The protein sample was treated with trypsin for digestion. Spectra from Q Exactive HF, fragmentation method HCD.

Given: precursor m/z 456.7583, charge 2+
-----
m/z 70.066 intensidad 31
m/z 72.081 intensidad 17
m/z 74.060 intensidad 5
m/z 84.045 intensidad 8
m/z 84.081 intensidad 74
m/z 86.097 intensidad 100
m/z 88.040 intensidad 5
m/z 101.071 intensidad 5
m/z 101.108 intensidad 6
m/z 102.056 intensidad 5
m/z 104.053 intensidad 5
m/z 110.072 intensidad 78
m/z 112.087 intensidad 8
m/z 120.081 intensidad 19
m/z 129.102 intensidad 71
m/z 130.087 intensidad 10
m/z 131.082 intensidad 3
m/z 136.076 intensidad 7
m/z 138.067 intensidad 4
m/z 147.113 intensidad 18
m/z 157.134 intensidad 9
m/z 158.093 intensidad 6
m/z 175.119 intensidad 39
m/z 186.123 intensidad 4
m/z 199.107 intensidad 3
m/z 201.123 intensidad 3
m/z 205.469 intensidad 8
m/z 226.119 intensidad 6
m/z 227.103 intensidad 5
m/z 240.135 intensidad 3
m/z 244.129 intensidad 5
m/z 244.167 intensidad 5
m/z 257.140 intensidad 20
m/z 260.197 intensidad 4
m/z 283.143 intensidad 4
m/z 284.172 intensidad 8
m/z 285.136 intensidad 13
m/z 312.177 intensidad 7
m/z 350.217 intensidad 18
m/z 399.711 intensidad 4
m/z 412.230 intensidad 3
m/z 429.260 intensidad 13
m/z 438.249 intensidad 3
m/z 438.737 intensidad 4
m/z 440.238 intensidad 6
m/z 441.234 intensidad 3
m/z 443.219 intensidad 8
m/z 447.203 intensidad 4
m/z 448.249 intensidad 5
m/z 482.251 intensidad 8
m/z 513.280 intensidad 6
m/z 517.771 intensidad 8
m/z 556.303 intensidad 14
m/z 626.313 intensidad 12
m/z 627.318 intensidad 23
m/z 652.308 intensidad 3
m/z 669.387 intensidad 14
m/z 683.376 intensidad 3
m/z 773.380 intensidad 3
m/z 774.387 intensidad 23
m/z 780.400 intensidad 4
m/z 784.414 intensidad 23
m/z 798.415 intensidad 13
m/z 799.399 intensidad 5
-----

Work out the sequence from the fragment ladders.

The precursor is at m/z 456.7583, its charge is 2+, and its neutral mass is 911.502 Da.

y ions, from the C-terminus, starting at water plus a proton (19.018):
y1 175.119: +156.101 = R
y2 312.177: +137.058 = H
y3 443.219: +131.042 = M
y4 556.303: +113.084 = L/I
y5 669.387: +113.084 = L/I
y6 784.414: +115.027 = D
Subtracting the last y ion from MH+: 128.10 = K

The peptide comes out as KDILMHR, calculated mass 911.501 Da. The masses do not tell L from I, so that choice is not read from the ladders.

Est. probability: 99%
Assignments: 175.119 = y1, 312.177 = y2, 443.219 = y3, 556.303 = y4, 669.387 = y5, 784.414 = y6, 244.129 = b2, 158.093 = y1-17, 226.119 = b2-18, 227.103 = b2-17, 101.108 = a1, 448.249 = precursor-17^2+, 84.081 = immonium K-17, 86.097 = immonium L/I, 88.040 = immonium D, 104.053 = immonium M, 110.072 = immonium H, 112.087 = immonium R-17